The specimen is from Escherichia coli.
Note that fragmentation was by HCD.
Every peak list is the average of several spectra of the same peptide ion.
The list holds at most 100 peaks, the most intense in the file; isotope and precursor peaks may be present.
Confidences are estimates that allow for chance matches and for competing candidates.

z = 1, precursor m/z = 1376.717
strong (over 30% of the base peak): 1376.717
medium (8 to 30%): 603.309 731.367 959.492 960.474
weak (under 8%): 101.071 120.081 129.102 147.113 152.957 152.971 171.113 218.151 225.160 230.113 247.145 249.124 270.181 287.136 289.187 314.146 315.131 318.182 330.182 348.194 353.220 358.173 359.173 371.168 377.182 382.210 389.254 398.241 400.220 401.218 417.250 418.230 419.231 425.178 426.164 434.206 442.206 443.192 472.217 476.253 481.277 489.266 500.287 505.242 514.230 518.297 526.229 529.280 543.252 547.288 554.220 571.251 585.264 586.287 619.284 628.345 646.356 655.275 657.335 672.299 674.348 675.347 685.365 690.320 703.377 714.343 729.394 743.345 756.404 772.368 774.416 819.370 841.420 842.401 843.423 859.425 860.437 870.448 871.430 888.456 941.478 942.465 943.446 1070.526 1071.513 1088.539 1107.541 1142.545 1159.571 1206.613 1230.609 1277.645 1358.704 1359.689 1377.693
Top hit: VAVFTQGANAEAAK (confidence 99%)
Modifications: none
Matched intensity: 81%
Protein: Large ribosomal subunit protein uL1 (rplA, P0A7L0)
Residues: 75-88
Species: Escherichia coli
Fragment annotation:
precursor	1376.717
y8	731.367
y6	603.309
b10	959.492
y10	960.474
y5	489.266
b3	270.181
y11	1107.541
y7	674.348
precursor-NH3	1359.689
y9-NH3	842.401
y9	859.425
y3	289.187
precursor-H2O	1358.704
y4	418.230
b6	646.356
b7	703.377
b2	171.113
b8	774.416
b11	1088.539
y12	1206.613
b9	888.456
y7 iso1	675.347
int AVFT	419.231
int FTQ	377.182
b5	518.297
b4	417.250
b12	1159.571
b8-H2O	756.404
b10-H2O	941.478
b10-NH3	942.465
int TQ	230.113
a4	389.254
y2	218.151
int VFT-H2O	330.182
b7-H2O	685.365
y9 iso1	860.437
b11-NH3	1071.513
int FT	249.124
y4-H2O	400.220
int FTQ-H2O	359.173
int TQGA	358.173
b9-NH3	871.430
int QGAN	371.168
int VF	247.145
y1	147.113
y8-NH3	714.343
int AVF	318.182
imm. F	120.081
b11-H2O	1070.526
y10-NH3	943.446
int GANA	314.146
int NAE	315.131
b13	1230.609
y9-H2O	841.420
y13	1277.645
y1-H2O	129.102
int FTQG	434.206
imm. Q	101.071
int VFTQ	476.253
b9-H2O	870.448
int TQG	287.136
int VFT	348.194
b12-NH3	1142.545